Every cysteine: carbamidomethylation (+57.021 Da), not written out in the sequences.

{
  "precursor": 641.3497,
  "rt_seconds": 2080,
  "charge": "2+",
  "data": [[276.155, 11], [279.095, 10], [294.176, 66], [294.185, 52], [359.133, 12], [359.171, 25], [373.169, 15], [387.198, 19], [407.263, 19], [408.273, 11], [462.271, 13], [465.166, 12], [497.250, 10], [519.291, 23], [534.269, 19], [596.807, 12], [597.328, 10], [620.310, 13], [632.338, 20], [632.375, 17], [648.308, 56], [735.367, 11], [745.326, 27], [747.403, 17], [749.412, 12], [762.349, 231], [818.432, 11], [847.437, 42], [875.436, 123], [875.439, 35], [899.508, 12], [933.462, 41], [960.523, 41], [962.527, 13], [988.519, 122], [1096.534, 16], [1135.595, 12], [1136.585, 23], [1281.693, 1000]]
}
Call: RTEFNNLIFK (99%)
Modified residues: none | Molecular formula: C59H92N16O16 | Calculated mass: 1280.6877 Da | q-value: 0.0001 | Source protein: Uncharacterized protein (CCNA_00111, A0A0H3C3T1) | Protein positions: 195-204 | Measured neutral mass: 1280.685 Da | Order not fixed by the main ion series: R1-E3
Fragment matches: y2 294.185 | y3 407.263 | b3 387.198 | b4 534.269 | b5 648.308 | b6 762.349 | b7 875.436 | b8 988.519 | b9 1135.595 | b6-NH3 745.326 | b6-NH3++ 373.169 | a5 620.310 | a7 847.437 | a8 960.523 | precursor-H2O++ 632.338 | precursor 1281.693

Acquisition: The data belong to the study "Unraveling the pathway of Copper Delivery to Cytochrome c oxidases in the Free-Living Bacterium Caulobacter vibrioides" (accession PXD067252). This one is from Caulobacter vibrioides NA1000. Experimental condition: strain: NA1000; material: whole cells. For digestion, trypsin was used. Which instrument? timsTOF Pro.